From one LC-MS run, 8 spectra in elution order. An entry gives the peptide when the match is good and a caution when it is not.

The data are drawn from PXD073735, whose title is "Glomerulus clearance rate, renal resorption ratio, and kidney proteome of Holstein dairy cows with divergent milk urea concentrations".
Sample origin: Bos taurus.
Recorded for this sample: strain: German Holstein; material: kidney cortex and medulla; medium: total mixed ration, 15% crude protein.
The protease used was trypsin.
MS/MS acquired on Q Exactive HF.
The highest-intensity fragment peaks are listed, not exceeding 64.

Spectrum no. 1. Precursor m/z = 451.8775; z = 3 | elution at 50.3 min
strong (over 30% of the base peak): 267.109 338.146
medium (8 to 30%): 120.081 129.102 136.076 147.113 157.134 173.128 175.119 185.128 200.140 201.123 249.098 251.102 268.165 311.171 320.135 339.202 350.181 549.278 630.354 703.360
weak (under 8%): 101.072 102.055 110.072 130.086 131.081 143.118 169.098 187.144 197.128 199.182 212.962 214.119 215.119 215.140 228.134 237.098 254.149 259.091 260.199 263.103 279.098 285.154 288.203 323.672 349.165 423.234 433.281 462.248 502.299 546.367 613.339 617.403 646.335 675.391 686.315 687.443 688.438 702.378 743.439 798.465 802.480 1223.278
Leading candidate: DYEEIGPSIC[Propionamide]R selected as M+1
Probability: 0.90
Elemental formula: C57H89N15O21S | Calculated monoisotopic mass: 1351.6078 Da | Intensity explained: 15% | Bond coverage: 7 of 10 | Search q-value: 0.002 | Order not fixed by the main ion series: D1-Y2, E3-I5
Fragment matches:
ion	m/z
y(1) +R	175.119
y(2) +C[Propionamide]	349.165
y(3) +I	462.248
y(4) +S	549.278
y(5) +P	646.335
y(5) 2+	323.672
y(6) +G	703.360
b(2) +DY	279.098
a(2)	251.102
immonium E	102.055
immonium Y	136.076

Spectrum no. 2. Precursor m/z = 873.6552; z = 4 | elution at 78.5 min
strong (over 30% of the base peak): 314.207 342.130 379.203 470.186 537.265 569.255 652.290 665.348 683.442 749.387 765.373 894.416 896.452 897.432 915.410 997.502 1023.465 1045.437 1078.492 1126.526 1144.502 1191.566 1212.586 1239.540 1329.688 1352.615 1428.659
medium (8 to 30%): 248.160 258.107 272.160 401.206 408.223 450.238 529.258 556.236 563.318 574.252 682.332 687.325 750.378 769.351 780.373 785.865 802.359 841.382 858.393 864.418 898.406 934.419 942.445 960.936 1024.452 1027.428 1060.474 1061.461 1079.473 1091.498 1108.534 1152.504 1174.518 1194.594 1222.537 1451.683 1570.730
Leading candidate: SAGTQELDDQVQANLPDEQVLSEEEIDENFK selected as M+1
Probability: 0.98
Elemental formula: C146H228N38O61 | Calculated monoisotopic mass: 3489.5907 Da | Intensity explained: 40% | Bond coverage: 16 of 30 | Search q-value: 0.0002 | Order not fixed by the main ion series: S1-E6, D9-Q10, Q12-L15, P16-Q19, N29-K31
Fragment matches:
ion	m/z
y(3) +NFK	408.223
y(4) +E	537.265
y(5) +D	652.290
y(6) +I	765.373
y(7) +E	894.416
y(8) +E	1023.465
y(9) +E	1152.504
y(10) +S	1239.540
y(11) +L	1352.615
y(12) +V	1451.683
y(16) 2+	960.936
b(6)	574.252
b(7) +L	687.325
b(8) +D	802.359
b(10) +DQ	1045.437
b(11) +V	1144.502
b(15)	1570.730
b(6)-H2O	556.236
b(10)-H2O	1027.428
int. PDE	342.130
int. PDEQ	470.186
int. PDEQV	569.255

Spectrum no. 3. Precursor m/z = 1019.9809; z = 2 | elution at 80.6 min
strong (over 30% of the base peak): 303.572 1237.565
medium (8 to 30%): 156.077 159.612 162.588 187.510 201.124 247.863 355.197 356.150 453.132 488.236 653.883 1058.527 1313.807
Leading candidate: DITGTLSNPGFFNYGVEAH
Probability: 0.60
Fragment matches:
ion	m/z
y(1) +H	156.077
y(3) +EA	356.150
y(11)	1237.565
b(5)	488.236
a(2)	201.124

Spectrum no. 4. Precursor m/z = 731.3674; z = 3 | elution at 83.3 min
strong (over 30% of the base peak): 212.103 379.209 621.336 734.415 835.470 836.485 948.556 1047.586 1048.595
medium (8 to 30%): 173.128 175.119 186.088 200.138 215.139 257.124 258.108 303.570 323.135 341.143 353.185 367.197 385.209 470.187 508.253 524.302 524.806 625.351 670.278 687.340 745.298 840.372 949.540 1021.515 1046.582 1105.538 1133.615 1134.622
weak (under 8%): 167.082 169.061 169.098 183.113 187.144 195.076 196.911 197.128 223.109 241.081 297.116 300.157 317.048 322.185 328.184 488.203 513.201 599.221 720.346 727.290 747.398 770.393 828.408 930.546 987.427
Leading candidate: ETQEEAGIEAGQLTIIEGFR selected as M+1
Probability: 0.95
Elemental formula: C94H151N25O35 | Calculated monoisotopic mass: 2190.0804 Da | Intensity explained: 51% | Bond coverage: 12 of 19 | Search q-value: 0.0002 | Order not fixed by the main ion series: E1-E4, E5-G7, I8-E9, G11-Q12
Fragment matches:
ion	m/z
y(1) +R	175.119
y(2) +F	322.185
y(3) +G	379.209
y(4) +E	508.253
y(5) +I	621.336
y(6) +I	734.415
y(7) +T	835.470
y(8) +L	948.556
y(10) +GQ	1133.615
b(4)	488.203
b(7) +EAG	745.298
b(9) +IE	987.427
y(8)-H2O	930.546
b(3)-H2O	341.143
b(4)-H2O	470.187
b(6)-H2O	670.278
b(7)-H2O	727.290
b(8)-H2O	840.372
int. GQ	186.088
int. LT-CO	187.144
int. LT-H2O	197.128
int. LT	215.139
int. AGQ	257.124
int. QE	258.108
int. GIE	300.157
y(10) isotope	1134.622

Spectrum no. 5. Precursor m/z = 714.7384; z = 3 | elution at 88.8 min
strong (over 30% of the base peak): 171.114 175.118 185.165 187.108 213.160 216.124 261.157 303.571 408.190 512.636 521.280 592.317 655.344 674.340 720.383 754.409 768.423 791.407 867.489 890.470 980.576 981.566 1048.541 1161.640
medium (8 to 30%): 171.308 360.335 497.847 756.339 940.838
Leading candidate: LVIGGAGGELIISAVAQAIM[Oxidation]NK selected as M+1
Probability: 0.99
Elemental formula: C94H165N25O29S | Calculated monoisotopic mass: 2140.1926 Da | Intensity explained: 64% | Bond coverage: 12 of 21 | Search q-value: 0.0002 | Order not fixed by the main ion series: L1-V2, I3-E9, S13-A14, N21-K22
Fragment matches:
ion	m/z
y(2) +NK	261.157
y(3) +M[Oxidation]	408.190
y(4) +I	521.280
y(5) +A	592.317
y(6) +Q	720.383
y(7) +A	791.407
y(8) +V	890.470
y(10) +SA	1048.541
y(11) +I	1161.640
b(2) +LV	213.160
b(9)	754.409
b(10) +L	867.489
b(11) +I	980.576
a(2)	185.165
int. IG	171.114

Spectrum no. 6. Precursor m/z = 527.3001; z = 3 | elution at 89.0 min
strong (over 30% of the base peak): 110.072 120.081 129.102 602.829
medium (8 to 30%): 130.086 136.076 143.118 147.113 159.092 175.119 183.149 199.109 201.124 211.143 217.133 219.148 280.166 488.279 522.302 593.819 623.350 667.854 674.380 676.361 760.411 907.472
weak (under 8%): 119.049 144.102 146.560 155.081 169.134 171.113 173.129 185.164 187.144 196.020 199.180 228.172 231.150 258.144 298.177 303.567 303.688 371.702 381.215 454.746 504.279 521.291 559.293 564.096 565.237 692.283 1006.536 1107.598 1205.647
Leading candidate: KVFPTVFHTSFIR selected as M+1
Probability: 0.99
Elemental formula: C77H115N19O17 | Calculated monoisotopic mass: 1577.8718 Da | Intensity explained: 53% | Bond coverage: 9 of 12 | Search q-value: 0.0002 | Order not fixed by the main ion series: K1-V2, S10-I12
Fragment matches:
ion	m/z
y(1) +R	175.119
y(4) +SFI	522.302
y(5) +T	623.350
y(6) +H	760.411
y(7) +F	907.472
y(8) +V	1006.536
y(9) +T	1107.598
y(10) 2+ +P	602.829
y(11) 2+ +F	676.361
b(2) +KV	228.172
y(6)-H2O 2+	371.702
y(10)-H2O 2+	593.819
y(11)-NH3 2+	667.854
b(2)-NH3	211.143
p-NH3 3+	521.291
int. PT-CO	171.113
int. TV-CO	173.129
int. PT	199.109
int. TV	201.124
int. PTV-H2O	280.166
int. PTV	298.177
immonium H	110.072
immonium F	120.081

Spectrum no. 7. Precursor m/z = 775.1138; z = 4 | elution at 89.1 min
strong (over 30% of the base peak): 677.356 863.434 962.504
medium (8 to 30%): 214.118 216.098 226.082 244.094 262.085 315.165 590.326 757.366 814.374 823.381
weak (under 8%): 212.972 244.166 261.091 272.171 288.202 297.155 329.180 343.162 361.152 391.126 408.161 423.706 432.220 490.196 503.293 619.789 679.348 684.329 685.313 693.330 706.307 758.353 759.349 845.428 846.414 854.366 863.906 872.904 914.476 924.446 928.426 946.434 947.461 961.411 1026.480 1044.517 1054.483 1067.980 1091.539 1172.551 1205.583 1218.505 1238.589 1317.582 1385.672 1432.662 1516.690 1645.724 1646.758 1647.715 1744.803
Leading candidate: VNTLSQELHSEFMEVM[Oxidation]NEVWSSSQIR selected as M+1
Probability: 0.98
Elemental formula: C132H206N36O46S2 | Calculated monoisotopic mass: 3095.4328 Da | Intensity explained: 79% | Bond coverage: 15 of 25 | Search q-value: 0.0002 | Order not fixed by the main ion series: V1-N2, L4-E11, S23-Q24, I25-R26
Fragment matches:
ion	m/z
y(2) +IR	288.202
y(4) +SQ	503.293
y(5) +S	590.326
y(6) +S	677.356
y(7) +W	863.434
y(7) 2+	432.220
y(8) +V	962.504
y(9) +E	1091.539
y(10) +N	1205.583
b(2) +VN	214.118
b(3) +T	315.165
b(11)	1238.589
b(12) +F	1385.672
b(12) 2+	693.330
b(13) +M	1516.690
b(14) +E	1645.724
b(14) 2+	823.381
b(15) +V	1744.803
b(15) 2+	872.904
b(16) 2+ +M[Oxidation]	946.434
b(18) 2+ +NE	1067.980
y(7)-H2O	845.428
y(7)-NH3	846.414
y(7)-NH3 2+	423.706
b(3)-H2O	297.155
b(12)-H2O 2+	684.329
b(14)-H2O 2+	814.374
b(15)-H2O 2+	863.906
int. NT	216.098
int. NE-H2O	226.082
int. NE	244.094
int. ME	261.091
int. M[Oxidation]N	262.085
int. NTL	329.180
int. NEV	343.162
int. VM[Oxidation]N	361.152
int. M[Oxidation]NE	391.126
int. EVM[Oxidation]N	490.196

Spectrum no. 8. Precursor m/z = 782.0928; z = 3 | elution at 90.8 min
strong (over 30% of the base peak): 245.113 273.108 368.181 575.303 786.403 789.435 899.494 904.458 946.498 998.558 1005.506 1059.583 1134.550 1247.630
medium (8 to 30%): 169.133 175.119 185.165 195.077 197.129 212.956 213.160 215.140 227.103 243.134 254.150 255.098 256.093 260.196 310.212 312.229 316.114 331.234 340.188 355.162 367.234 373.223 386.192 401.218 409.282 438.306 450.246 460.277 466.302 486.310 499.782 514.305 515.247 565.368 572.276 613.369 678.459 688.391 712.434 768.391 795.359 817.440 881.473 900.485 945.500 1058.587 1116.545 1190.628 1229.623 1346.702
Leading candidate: E[Methyl]EIFGPVLVVLETDTLDEAIK
Probability: 0.45
Not ruled out: EE[Methyl]IFGPVLVVLETDTLDEAIK (prob. 0.45)
Fragment matches (top candidate):
ion	m/z
y(2) +IK	260.196
y(3) +A	331.234
y(4) +E	460.277
y(5) +D	575.303
y(6) +L	688.391
y(7) +T	789.435
y(8) +D	904.458
y(9) +T	1005.506
y(10) +E	1134.550
y(11) +L	1247.630
y(12) +V	1346.702
b(2) +E[Methyl]E	273.108
b(3) +I	386.192
b(7)	786.403
b(8) +L	899.494
b(9) +V	998.558
y(10)-H2O	1116.545
y(11)-H2O	1229.623
b(2)-H2O	255.098
b(3)-H2O	368.181
b(4)-H2O	515.247
b(5)-H2O	572.276
b(7)-H2O	768.391
b(8)-H2O	881.473
a(2)	245.113
int. PV-CO	169.133
int. VL-CO	185.165
int. PV	197.129
int. VL	213.160
int. TL	215.140
int. EI	243.134
int. GPV	254.150
int. PVL	310.212
int. VLV	312.229
int. DEA	316.114
int. GPVL	367.234
int. FGPV	401.218
int. PVLV	409.282